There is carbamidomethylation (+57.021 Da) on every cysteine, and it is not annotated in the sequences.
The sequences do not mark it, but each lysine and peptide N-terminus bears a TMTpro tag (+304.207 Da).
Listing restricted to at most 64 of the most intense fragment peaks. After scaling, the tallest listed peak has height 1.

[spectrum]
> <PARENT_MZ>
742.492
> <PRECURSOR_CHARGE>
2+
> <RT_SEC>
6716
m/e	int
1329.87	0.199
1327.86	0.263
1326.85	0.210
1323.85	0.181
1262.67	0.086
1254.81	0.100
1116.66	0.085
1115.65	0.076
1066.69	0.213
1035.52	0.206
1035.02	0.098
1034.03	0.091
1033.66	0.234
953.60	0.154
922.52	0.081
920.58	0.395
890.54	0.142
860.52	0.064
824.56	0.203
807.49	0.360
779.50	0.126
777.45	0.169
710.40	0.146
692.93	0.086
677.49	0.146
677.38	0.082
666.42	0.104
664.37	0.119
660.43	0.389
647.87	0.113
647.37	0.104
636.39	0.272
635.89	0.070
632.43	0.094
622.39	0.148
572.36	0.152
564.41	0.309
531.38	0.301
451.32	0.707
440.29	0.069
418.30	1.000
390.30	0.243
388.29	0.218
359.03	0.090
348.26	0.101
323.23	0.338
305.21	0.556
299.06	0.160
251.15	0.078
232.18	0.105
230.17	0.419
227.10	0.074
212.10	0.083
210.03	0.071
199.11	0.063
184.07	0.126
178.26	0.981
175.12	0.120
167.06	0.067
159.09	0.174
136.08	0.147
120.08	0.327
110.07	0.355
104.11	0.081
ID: LIEFLLK [99%]
PTMs: only the fixed ones
Elemental formula: C60[13C]14H124N10[15N]4O16
Theoretical neutral mass: 1482.9671 Da
Intensity explained: 44%
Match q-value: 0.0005
Neutral mass: 1482.969 Da
Residues the ladder does not order: none
Fragment ions: y1 +K at 451.32, y2 +L at 564.41, y3 +L at 677.49, y4 +F at 824.56, y5 +E at 953.60, y6 +I at 1066.69, b1 +L at 418.30, b2 +I at 531.38, b3 +E at 660.43, b4 +F at 807.49, b5 +L at 920.58, b6 +L at 1033.66, a1 at 390.30, a3 at 632.43, a4 at 779.50, imm F at 120.08, whole tag at 305.21

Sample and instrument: The sample material stems from Mus musculus. Sample conditions: material: heart. Proteins were subjected to digestion with trypsin. Acquisition details: instrument Orbitrap Fusion Lumos, fragmentation HCD.